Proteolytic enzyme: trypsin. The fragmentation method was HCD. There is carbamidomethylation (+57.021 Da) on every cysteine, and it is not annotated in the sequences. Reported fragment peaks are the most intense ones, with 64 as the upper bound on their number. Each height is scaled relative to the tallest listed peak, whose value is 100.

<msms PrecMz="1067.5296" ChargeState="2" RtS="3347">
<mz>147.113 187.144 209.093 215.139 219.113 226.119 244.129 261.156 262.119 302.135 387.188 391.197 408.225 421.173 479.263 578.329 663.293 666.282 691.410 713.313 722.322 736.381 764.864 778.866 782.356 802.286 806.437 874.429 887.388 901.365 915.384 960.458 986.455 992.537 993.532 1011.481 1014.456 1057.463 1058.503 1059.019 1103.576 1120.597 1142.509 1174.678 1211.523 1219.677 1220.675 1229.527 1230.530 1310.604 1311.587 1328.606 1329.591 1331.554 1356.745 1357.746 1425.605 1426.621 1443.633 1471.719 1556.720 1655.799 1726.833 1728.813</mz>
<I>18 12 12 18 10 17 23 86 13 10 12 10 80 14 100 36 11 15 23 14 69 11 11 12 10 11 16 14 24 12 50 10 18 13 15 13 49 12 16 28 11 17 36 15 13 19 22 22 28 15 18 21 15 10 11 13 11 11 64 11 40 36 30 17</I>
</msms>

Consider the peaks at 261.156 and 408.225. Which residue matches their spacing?
The gap equals 147.069 and corresponds to phenylalanine (F), which has a residue mass of 147.068.

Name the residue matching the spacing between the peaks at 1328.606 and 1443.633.
Measured gap 115.027 versus residue mass 115.027: a match to aspartate (D).

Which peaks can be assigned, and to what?
147.113 -> y1, 187.144 -> a2, 215.139 -> b2, 219.113 -> int(AF), 244.129 -> y2-NH3, 261.156 -> y2, 262.119 -> int(FN), 302.135 -> int(SVD), 387.188 -> b4, 391.197 -> y3-NH3, 408.225 -> y3, 421.173 -> int(TGDF), 479.263 -> y4, 578.329 -> y5, 663.293 -> b6, 691.410 -> y6, 713.313 -> b13-H2O++, 722.322 -> b13++, 736.381 -> y13++, 778.866 -> b14++, 806.437 -> y7, 874.429 -> y15++, 887.388 -> a8, 915.384 -> b8, 960.458 -> y17++, 986.455 -> a9, 992.537 -> y9, 993.532 -> y9 M+1, 1014.456 -> b9, 1058.503 -> p-H2O++, 1059.019 -> p-NH3++, 1103.576 -> y10-NH3, 1120.597 -> y10, 1142.509 -> b10, 1211.523 -> b11-H2O, 1219.677 -> y11, 1220.675 -> y11 M+1, 1229.527 -> b11, 1230.530 -> b11 M+1, 1310.604 -> b12-H2O, 1311.587 -> b12-NH3, 1328.606 -> b12, 1356.745 -> y12, 1357.746 -> y12 M+1, 1425.605 -> b13-H2O, 1426.621 -> b13-NH3, 1443.633 -> b13, 1556.720 -> b14, 1655.799 -> b15, 1726.833 -> b16

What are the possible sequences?
- ITGDFEDHVQSVDIVAFNK: 99%